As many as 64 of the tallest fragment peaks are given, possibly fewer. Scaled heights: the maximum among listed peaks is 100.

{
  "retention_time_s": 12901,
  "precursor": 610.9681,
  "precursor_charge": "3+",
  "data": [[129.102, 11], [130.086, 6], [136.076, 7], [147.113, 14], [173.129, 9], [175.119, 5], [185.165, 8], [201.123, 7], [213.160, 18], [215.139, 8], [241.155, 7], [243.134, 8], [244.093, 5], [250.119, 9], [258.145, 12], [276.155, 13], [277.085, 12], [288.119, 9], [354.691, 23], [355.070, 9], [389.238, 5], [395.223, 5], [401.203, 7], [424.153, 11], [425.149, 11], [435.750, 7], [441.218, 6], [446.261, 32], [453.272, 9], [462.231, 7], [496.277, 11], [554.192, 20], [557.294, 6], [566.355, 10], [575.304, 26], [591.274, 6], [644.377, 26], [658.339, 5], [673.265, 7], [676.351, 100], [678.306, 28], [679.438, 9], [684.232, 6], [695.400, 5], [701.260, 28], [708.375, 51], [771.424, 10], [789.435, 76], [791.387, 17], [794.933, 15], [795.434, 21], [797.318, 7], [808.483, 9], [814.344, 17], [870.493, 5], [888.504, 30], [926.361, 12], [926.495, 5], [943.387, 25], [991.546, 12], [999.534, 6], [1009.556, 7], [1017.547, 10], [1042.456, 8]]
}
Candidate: NYM[+15.9949]EFLEVLTEGLEK
Assignment confidence: 0.99
Elemental formula: C82H127N17O28S | Protein match: Kazachoc, isoform G (kcc, A0A0B4LGD3) | Position in protein: 1047-1061 | Organism: Drosophila melanogaster | Observed mass: 1829.882 Da | Order not shown by the fragments: N1-M3
Peak identities:
129.102 → y1-H2O
130.086 → y1-NH3
136.076 → Imm-Y
147.113 → y1
185.165 → int(VL-CO)
213.160 → int(VL)
215.139 → int(LT)
243.134 → int(LE)
250.119 → a2
258.145 → y2-H2O
276.155 → y2
277.085 → int(M[+15.9949]E)
288.119 → int(TEG)
389.238 → y3
395.223 → y7++
401.203 → int(LTEG)
424.153 → int(M[+15.9949]EF)
425.149 → b3
435.750 → y8-H2O++
446.261 → y4
554.192 → b4
557.294 → y5-H2O
575.304 → y5
658.339 → y6-H2O
673.265 → a5
676.351 → y6
684.232 → b5-NH3
701.260 → b5
771.424 → y7-H2O
789.435 → y7
797.318 → b6-NH3
814.344 → b6
870.493 → y8-H2O
888.504 → y8
926.361 → b7-NH3
943.387 → b7
999.534 → y9-H2O
1017.547 → y9
1042.456 → b8

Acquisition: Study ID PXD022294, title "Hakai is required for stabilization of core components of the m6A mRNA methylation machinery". The sample analysed here came from Drosophila melanogaster. S2R+ cells depleted by dsRNA over 6 days, MG132 for 6 h before RIPA lysis; SILAC heavy/light lysates mixed 1:1, in-gel trypsin digestion, C18 StageTips; LC-MS/MS on Q Exactive Plus, MaxQuant quantification. The sample: strain: S2R+; material: cells; genotype: control knockdown (lacZ dsRNA). Enzyme: trypsin. Mass spectrometer: Q Exactive Plus. Fragmentation method: HCD.